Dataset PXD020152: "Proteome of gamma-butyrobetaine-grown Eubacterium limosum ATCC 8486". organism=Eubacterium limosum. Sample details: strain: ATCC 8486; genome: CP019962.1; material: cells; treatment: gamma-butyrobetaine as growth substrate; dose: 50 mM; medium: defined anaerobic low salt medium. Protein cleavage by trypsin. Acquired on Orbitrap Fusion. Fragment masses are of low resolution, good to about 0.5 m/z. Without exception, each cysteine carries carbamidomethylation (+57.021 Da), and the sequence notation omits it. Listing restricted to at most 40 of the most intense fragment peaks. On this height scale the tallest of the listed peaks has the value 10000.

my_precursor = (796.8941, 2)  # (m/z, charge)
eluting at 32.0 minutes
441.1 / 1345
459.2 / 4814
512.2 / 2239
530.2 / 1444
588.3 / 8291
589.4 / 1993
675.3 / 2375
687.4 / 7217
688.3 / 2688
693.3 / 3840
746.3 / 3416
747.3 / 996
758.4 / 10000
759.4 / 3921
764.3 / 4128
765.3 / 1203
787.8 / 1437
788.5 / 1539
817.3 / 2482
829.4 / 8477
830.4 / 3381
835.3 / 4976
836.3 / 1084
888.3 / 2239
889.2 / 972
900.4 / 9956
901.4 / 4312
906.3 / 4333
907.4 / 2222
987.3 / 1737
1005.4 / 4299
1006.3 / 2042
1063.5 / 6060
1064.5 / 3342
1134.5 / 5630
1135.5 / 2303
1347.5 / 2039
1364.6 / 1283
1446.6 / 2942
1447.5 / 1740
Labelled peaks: 459.2 = y4, 588.3 = y5, 687.4 = y6, 758.4 = y7, 829.4 = y8, 900.4 = y9, 1063.5 = y10, 1364.6 = y13, 530.2 = b5, 693.3 = b6, 764.3 = b7, 835.3 = b8, 906.3 = b9, 1005.4 = b10, 1347.5 = b13, 1446.6 = b14, 441.1 = b4-H2O, 512.2 = b5-H2O, 675.3 = b6-H2O, 746.3 = b7-H2O, 817.3 = b8-H2O, 888.3 = b9-H2O, 987.3 = b10-H2O, 1134.5 = b11 or y11, 787.8 = prec-H2O++, 589.4 = y5 isotope, 688.3 = y6 isotope, 747.3 = b7-H2O isotope, 759.4 = y7 isotope, 765.3 = b7 isotope, 830.4 = y8 isotope, 836.3 = b8 isotope, 889.2 = b9-H2O isotope, 901.4 = y9 isotope, 907.4 = b9 isotope, 1006.3 = b10 isotope, 1064.5 = y10 isotope, 1447.5 = b14 isotope
Peptide call: EVDDAYAAAVENVVK 99%
Modifications: none
Chemical formula: C69H109N17O26
Bonds covered: 10 of 14
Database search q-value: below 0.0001
Protein: Phosphoglucomutase (B2M23_05965, A0AAC9W2L6)
Location: 205-219
Precursor neutral mass: 1591.774 Da